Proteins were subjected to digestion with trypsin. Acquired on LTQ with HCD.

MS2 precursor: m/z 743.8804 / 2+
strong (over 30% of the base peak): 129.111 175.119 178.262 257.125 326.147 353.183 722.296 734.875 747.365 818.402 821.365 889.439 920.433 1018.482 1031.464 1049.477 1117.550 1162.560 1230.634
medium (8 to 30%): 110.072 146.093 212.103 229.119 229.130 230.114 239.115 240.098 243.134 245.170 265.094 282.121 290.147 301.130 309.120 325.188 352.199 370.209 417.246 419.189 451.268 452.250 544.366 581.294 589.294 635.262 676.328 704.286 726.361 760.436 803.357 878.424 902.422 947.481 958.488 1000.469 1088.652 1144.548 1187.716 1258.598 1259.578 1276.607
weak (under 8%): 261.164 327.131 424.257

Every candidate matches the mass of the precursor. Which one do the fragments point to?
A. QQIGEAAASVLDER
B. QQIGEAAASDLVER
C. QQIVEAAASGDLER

C, QQIVEAAASGDLER. Number of matched b and y ions: 6 for A, 5 for B and 12 for C.

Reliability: 99%
Peak labels: y1 (175.119), int(AAS-H2O) (212.103), int(VE) (229.119), a2 (229.130), int(AAS) (230.114), b2-H2O (239.115), b2-NH3 (240.098), int(LE) (243.134), b2 (257.125), b3-H2O (352.199), b3-NH3 (353.183), b3 (370.209), y3 (417.246), b4-H2O (451.268), b4-NH3 (452.250), b5-NH3 (581.294), y5 (589.294), y6 (676.328), parent-H2O++ (734.875), y7 (747.365), y8 (818.402), y9 (889.439), y10-H2O (1000.469), y10 (1018.482), y11 (1117.550), y12 (1230.634)